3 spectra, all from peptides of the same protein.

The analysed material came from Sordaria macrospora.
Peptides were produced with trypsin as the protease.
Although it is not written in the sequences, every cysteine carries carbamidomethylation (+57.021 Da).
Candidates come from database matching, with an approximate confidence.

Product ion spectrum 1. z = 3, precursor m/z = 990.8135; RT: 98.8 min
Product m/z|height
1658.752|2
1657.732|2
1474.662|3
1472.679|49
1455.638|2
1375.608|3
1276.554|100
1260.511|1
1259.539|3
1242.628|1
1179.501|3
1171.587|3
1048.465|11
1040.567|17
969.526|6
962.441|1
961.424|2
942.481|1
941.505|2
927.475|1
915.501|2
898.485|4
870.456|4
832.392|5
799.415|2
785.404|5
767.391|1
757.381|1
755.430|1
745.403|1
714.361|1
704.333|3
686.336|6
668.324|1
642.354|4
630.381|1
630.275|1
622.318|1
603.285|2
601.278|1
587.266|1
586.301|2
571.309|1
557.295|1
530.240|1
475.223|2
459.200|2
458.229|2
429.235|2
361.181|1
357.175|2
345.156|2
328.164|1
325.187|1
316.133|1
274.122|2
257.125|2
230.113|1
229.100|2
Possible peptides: {"VDITQEVLAAMAAGQPVPMSEQTQNGER": "99%"}
Fragment assignments: 229.100 = internal PM, 230.113 = internal TQ, 257.125 = internal AGQ, 274.122 = internal AAM, 316.133 = internal PMS, 325.187 = internal QPV, 328.164 = internal AAGQ, 345.156 = internal AAMA, 357.175 = internal QEV, 361.181 = y3, 429.235 = b4, 475.223 = y4, 557.295 = b5, 603.285 = y5, 630.275 = y11-NH3 2+, 668.324 = b6-H2O, 686.336 = b6, 704.333 = y6, 767.391 = b7-H2O, 785.404 = b7, 832.392 = y7, 898.485 = b8, 961.424 = y8, 969.526 = b9, 1040.567 = b10, 1048.465 = y9, 1171.587 = b11, 1179.501 = y10, 1242.628 = b12, 1259.539 = y11-NH3, 1276.554 = y11, 1375.608 = y12, 1455.638 = y13-NH3, 1472.679 = y13, 1657.732 = y15

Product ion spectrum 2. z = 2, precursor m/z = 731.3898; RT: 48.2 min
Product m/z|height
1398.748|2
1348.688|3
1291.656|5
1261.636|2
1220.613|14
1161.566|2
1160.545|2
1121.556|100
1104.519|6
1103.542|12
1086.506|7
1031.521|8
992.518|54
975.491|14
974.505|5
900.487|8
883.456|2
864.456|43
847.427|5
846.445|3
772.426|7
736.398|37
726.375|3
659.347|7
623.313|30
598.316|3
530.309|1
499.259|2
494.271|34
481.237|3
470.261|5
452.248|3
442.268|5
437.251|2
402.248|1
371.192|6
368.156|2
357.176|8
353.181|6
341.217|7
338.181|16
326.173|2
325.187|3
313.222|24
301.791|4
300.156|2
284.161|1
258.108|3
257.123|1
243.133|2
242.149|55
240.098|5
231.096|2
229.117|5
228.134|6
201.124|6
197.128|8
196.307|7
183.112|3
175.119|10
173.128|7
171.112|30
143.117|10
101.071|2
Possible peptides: {"LGAVEQQLEGVYR": "99%"}
Fragment assignments: 101.071 = imm. Q, 143.117 = a2, 171.112 = b2, 175.119 = y1, 228.134 = internal GAV, 229.117 = internal VE, 240.098 = internal EQ-H2O, 242.149 = b3, 243.133 = internal LE, 257.123 = internal QQ, 258.108 = internal EQ, 300.156 = internal AVE, 313.222 = a4, 338.181 = y2, 341.217 = b4, 353.181 = internal QLE-H2O, 357.176 = internal VEQ, 371.192 = internal QLE, 437.251 = y3, 442.268 = a5, 452.248 = b5-H2O, 470.261 = b5, 494.271 = y4, 598.316 = b6, 623.313 = y5, 726.375 = b7, 736.398 = y6, 846.445 = y7-H2O, 847.427 = y7-NH3, 864.456 = y7, 974.505 = y8-H2O, 975.491 = y8-NH3, 992.518 = y8, 1103.542 = y9-H2O, 1104.519 = y9-NH3, 1121.556 = y9, 1220.613 = y10, 1291.656 = y11, 1348.688 = y12
Likely also present: SLTEMQIEQNLR (2+), giving 201.124 = b2, 402.248 = y3, 659.347 = y5, 772.426 = y6, 900.487 = y7, 1031.521 = y8

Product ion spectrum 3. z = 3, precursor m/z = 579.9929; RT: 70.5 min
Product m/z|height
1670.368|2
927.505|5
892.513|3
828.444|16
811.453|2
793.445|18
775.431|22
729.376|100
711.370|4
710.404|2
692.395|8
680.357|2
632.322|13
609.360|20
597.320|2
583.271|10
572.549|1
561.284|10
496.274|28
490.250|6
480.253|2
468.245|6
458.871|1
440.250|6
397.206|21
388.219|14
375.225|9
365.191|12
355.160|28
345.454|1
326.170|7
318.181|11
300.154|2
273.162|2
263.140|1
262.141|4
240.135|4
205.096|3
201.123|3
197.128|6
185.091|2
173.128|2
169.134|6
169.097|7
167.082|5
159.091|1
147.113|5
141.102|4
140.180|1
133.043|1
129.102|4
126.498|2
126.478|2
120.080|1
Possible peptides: {"PVEAVLTTVVPAADIDK": "99%"}
Fragment assignments: 129.102 = y1-H2O, 141.102 = internal PA-CO, 147.113 = y1, 169.097 = internal PA, 169.134 = a2, 173.128 = internal TV-CO, 197.128 = b2, 201.123 = internal TV, 240.135 = internal PAA, 262.141 = y2, 300.154 = internal VEA, 326.170 = b3, 355.160 = internal PAAD, 365.191 = y7 2+, 375.225 = y3, 397.206 = b4, 468.245 = internal PAADI, 490.250 = y4, 496.274 = b5, 561.284 = y5, 583.271 = internal PAADID, 609.360 = b6, 632.322 = y6, 692.395 = b7-H2O, 710.404 = b7, 711.370 = y7-H2O, 729.376 = y7, 793.445 = b8-H2O, 811.453 = b8, 828.444 = y8, 892.513 = b9-H2O, 927.505 = y9

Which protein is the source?
Mediator of RNA polymerase II transcription subunit 18 (MED18, A0A8S8ZHE7).

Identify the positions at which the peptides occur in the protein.
PVEAVLTTVVPAADIDK (2-18), VDITQEVLAAMAAGQPVPMSEQTQNGER (89-116), LGAVEQQLEGVYR (249-261).

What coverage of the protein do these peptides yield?
Of 279 residues, they cover 58 (21%).